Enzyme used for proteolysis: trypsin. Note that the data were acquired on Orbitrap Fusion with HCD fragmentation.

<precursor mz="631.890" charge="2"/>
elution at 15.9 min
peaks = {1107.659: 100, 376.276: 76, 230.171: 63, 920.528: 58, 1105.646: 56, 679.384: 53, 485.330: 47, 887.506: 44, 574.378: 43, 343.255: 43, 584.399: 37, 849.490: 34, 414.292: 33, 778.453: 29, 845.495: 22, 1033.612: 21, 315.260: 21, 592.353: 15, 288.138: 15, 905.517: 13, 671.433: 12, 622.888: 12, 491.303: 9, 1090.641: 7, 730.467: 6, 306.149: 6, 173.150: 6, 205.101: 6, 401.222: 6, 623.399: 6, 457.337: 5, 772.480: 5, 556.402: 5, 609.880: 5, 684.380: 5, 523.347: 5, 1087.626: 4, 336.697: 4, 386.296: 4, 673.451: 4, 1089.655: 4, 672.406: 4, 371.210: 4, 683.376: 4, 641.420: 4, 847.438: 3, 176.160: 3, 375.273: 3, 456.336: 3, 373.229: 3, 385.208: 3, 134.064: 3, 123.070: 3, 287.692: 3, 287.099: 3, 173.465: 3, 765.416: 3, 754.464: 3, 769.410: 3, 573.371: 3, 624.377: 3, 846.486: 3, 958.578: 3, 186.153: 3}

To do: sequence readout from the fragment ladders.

The neutral mass of the precursor (m/z 631.890, 2+) is 1261.765 Da.

y ions: C-terminus first, starting mass water plus a proton (19.018):
y1 376.276: +357.258 = K(+229.16)
y2 491.303: +115.027 = D
y3 592.353: +101.050 = T
y4 679.384: +87.031 = S
y5 778.453: +99.069 = V
y6 849.490: +71.037 = A
y7 920.528: +71.038 = A
What is left from the last y ion to MH+: 342.24 = L/I with the terminal +229.16

b ladder, read from the N-terminal end, beginning with a proton (1.007):
b1 343.255: +342.248 = L/I with the terminal +229.16
b2 414.292: +71.037 = A
b3 485.330: +71.038 = A
b4 584.399: +99.069 = V
b5 671.433: +87.034 = S
b6 772.480: +101.047 = T
b7 887.506: +115.026 = D
Delta (MH+ - H2O - last b): 357.26 = K(+229.16)

Matched peptide: (tmt)-LAAVSTDK(tmt). Calculated mass: 1261.765 Da. The steps do not tell L from I, so the letters chosen there are not shown by the ladders.

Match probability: 0.99
Fragment annotation:
230.171: tag ion
315.260: a1
343.255: b1
376.276: y1
386.296: a2
414.292: b2
457.337: a3
485.330: b3
491.303: y2
556.402: a4
584.399: b4
592.353: y3
622.888: prec-H2O++
671.433: b5
679.384: y4
754.464: b6-H2O
772.480: b6
778.453: y5
849.490: y6
887.506: b7
920.528: y7